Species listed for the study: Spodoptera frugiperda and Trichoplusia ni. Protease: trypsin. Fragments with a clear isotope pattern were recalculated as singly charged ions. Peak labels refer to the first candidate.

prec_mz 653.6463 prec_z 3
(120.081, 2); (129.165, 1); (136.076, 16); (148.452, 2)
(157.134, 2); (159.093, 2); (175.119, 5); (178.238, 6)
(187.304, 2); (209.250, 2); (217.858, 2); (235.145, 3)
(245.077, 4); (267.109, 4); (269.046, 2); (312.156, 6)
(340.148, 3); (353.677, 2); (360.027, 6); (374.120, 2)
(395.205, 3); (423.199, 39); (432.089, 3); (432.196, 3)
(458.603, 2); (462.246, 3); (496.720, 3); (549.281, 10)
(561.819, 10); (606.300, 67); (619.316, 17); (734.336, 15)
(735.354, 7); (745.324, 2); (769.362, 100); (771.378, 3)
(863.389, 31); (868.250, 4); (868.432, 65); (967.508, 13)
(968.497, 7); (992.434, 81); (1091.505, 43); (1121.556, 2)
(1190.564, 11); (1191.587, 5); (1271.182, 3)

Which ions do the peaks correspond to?
mz,ion
175.12,y1
462.25,y3
549.28,y4
606.30,y5
769.36,y6
868.43,y7
967.51,y8
267.11,b2
423.20,b4
619.32,b6
863.39,b8
432.20,b8++
992.43,b9
496.72,b9++
1091.51,b10
1190.56,b11
395.21,a4
245.08,DE internal
312.16,PVD internal
374.12,DEE internal
136.08,imm. Y
159.09,imm. W

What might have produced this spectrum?
1) HEGVPVDEEVVYGSWTR, 0.99

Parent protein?
SFRICE_013274 (SFRICE_013274, A0A2H1WMB0, Spodoptera frugiperda), residues 2195 to 2211; number of other genes with the same peptide: 2.